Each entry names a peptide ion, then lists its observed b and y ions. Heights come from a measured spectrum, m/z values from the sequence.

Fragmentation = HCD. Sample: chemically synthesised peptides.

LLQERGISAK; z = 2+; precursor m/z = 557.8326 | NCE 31
-----
147.113[620] [y1]
218.150[290] [y2]
227.175[232] [b2]
305.182[369] [y3]
355.234[60] [b3]
405.745[11] [b7^2]
418.266[14] [y4]
444.749[452] [y8^2]
449.261[19] [b8^2]
475.287[91] [y5]
484.277[16] [b4]
501.291[677] [y9^2]
631.389[128] [y6]
640.378[66] [b5]
697.399[83] [b6]
760.431[288] [y7]
810.483[390] [b7]
888.490[1000] [y8]
897.515[381] [b8]
968.552[657] [b9]
1001.574[190] [y9]
-----

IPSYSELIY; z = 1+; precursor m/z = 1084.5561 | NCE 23
-----
211.144[10] [b2]
295.165[5] [y2]
298.176[3] [b3]
461.239[42] [b4]
548.271[47] [b5]
624.324[5] [y5]
677.314[354] [b6]
787.387[16] [y6]
790.398[867] [b7]
874.419[8] [y7]
903.482[1000] [b8]
971.472[64] [y8]
-----

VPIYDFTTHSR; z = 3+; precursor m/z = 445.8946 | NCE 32
-----
175.119[173] [y1]
197.128[204] [b2]
200.109[198] [y3^2]
250.632[143] [y4^2]
262.151[357] [y2]
301.156[111] [y5^2]
310.213[26] [b3]
374.690[421] [y6^2]
399.210[599] [y3]
432.204[349] [y7^2]
500.258[830] [y4]
513.736[1000] [y8^2]
570.278[275] [y9^2]
588.303[62] [b5]
601.305[777] [y5]
618.804[92] [y10^2]
748.374[795] [y6]
863.401[990] [y7]
1026.464[822] [y8]
1139.548[92] [y9]
-----

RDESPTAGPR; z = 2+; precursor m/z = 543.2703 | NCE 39
-----
175.119[1000] [y1]
272.135[278] [b2]
272.172[103] [y2]
329.193[100] [y3]
488.210[106] [b4]
598.331[305] [y6]
685.363[540] [y7]
757.348[131] [b7]
814.369[796] [b8]
929.432[569] [y9]
-----

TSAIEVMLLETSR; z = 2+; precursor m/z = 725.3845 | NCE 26
-----
175.119[258] [y1]
189.087[164] [b2]
260.124[362] [b3]
492.241[480] [y4]
502.251[397] [b5]
601.319[198] [b6]
605.325[545] [y5]
718.409[316] [y6]
849.450[961] [y7]
948.518[642] [y8]
1077.561[1000] [y9]
1190.645[219] [y10]
-----

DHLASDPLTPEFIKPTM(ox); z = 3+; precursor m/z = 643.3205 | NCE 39
-----
166.053[480] [y1]
253.093[1000] [b2]
267.101[102] [y2]
364.154[567] [y3]
366.177[552] [b3]
368.667[87] [b7^2]
437.214[235] [b4]
475.733[19] [b9^2]
489.752[199] [y8^2]
492.249[289] [y4]
524.246[111] [b5]
540.276[18] [y9^2]
605.333[104] [y5]
639.273[630] [b6]
736.326[205] [b7]
752.401[156] [y6]
838.434[17] [y15^2]
849.410[96] [b8]
881.444[98] [y7]
950.458[36] [b9]
978.496[83] [y8]
-----

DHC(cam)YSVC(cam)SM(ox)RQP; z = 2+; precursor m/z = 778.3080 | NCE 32
-----
116.071[20] [y1]
253.093[1000] [b2]
400.230[37] [y3]
413.124[384] [b3]
547.266[18] [y4]
576.187[68] [b4]
634.298[47] [y5]
663.219[36] [b5]
720.776[163] [b11^2]
720.794[163] [y11^2]
762.288[20] [b6]
794.328[125] [y6]
893.397[56] [y7]
922.318[18] [b7]
980.429[151] [y8]
1143.492[131] [y9]
1303.523[113] [y10]
-----

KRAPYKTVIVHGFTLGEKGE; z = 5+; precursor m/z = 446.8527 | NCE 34
-----
148.060[382] [y1]
205.082[42] [y2]
260.124[95] [y5^2]
285.203[25] [b2]
308.682[36] [b5^2]
316.666[22] [y6^2]
333.177[633] [y3]
356.240[17] [b3]
372.729[526] [b6^2]
423.253[200] [b7^2]
431.931[375] [b11^3]
440.724[44] [y8^2]
450.938[965] [b12^3]
453.293[17] [b4]
462.219[122] [y4]
472.787[140] [b8^2]
499.961[225] [b13^3]
519.241[1000] [y5]
529.329[122] [b9^2]
533.644[116] [b14^3]
571.338[39] [b15^3]
578.864[209] [b10^2]
593.321[50] [y16^3]
616.357[216] [b5]
632.325[51] [y6]
647.393[104] [b11^2]
675.904[171] [b12^2]
744.452[116] [b6]
749.438[77] [b13^2]
-----

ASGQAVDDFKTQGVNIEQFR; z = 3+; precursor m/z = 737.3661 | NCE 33
-----
159.076[701] [b2]
175.119[328] [y1]
216.098[57] [b3]
290.148[21] [y4^2]
322.187[193] [y2]
344.156[654] [b4]
415.194[350] [b5]
450.246[417] [y3]
545.786[21] [y9^2]
579.289[787] [y4]
596.309[25] [y10^2]
660.357[453] [y11^2]
692.373[310] [y5]
733.891[467] [y12^2]
791.405[238] [y13^2]
806.416[930] [y6]
848.918[580] [y14^2]
898.452[475] [y15^2]
905.484[220] [y7]
933.971[528] [y16^2]
962.505[1000] [y8]
1018.490[56] [b19^2]
1019.479[28] [b10]
1026.511[132] [y18^2]
1070.027[36] [y19^2]
1090.564[507] [y9]
1191.612[991] [y10]
1319.707[142] [y11]
1466.775[47] [y12]
1696.829[29] [y14]
-----

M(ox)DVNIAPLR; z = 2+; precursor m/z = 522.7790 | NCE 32
-----
175.119[139] [y1]
263.070[544] [b2]
288.203[17] [y2]
342.214[4] [y6^2]
362.138[503] [b3]
385.256[465] [y3]
391.748[5] [y7^2]
456.293[809] [y4]
476.181[130] [b4]
569.377[369] [y5]
589.265[78] [b5]
660.302[15] [b6]
683.420[1000] [y6]
782.488[312] [y7]
897.515[121] [y8]
-----

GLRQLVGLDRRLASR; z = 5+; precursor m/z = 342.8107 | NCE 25
-----
164.111[7] [b3^2]
171.113[18] [b2]
175.119[11] [y1]
228.140[14] [b4^2]
253.496[297] [y6^3]
284.682[13] [b5^2]
291.839[4] [y7^3]
301.690[12] [y5^2]
327.214[61] [b3]
329.533[7] [y8^3]
333.188[9] [y3]
348.540[715] [y9^3]
379.741[71] [y6^2]
381.563[1000] [y10^3]
419.258[233] [y11^3]
437.254[5] [y7^2]
446.272[17] [y4]
455.272[95] [b4]
461.944[21] [y12^3]
493.796[12] [y8^2]
522.307[12] [y9^2]
568.357[55] [b5]
571.841[3] [y10^2]
-----